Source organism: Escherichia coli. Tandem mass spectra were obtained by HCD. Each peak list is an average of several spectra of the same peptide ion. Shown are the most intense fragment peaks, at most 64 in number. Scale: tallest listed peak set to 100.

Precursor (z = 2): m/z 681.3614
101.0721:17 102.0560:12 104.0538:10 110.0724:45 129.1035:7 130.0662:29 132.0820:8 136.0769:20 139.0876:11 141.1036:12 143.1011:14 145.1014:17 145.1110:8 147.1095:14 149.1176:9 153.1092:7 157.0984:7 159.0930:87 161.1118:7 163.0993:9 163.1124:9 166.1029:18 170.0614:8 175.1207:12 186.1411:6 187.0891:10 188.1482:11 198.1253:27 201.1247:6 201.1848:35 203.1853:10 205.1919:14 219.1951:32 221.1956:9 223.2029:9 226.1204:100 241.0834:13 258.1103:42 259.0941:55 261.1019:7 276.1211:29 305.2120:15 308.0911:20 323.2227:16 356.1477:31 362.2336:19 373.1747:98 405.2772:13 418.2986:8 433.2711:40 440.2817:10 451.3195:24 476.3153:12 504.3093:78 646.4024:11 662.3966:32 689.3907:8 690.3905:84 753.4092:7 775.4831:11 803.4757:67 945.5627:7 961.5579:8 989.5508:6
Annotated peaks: 276.1211: y2, 373.1747: y3, 362.2336: b1, 433.2711: b2, 504.3093: b3, 690.3905: b4, 803.4757: b5, 989.5508: b6, 258.1103: y2-H2O, 259.0941: y2-NH3, 356.1477: y3-NH3, 405.2772: a2, 476.3153: a3, 662.3966: a4, 775.4831: a5, 961.5579: a6, 198.1253: int PQ-CO, 226.1204: int PQ, 101.0721: immonium Q, 102.0560: immonium E, 159.0930: immonium W, 305.2120: whole tag
Hits:
#1 [iTRAQ8plex]-GAAWLWPQE	0.99
Mods: an iTRAQ 8-plex tag on the N-terminus
Share of listed intensity explained: 61%
Organism: Escherichia coli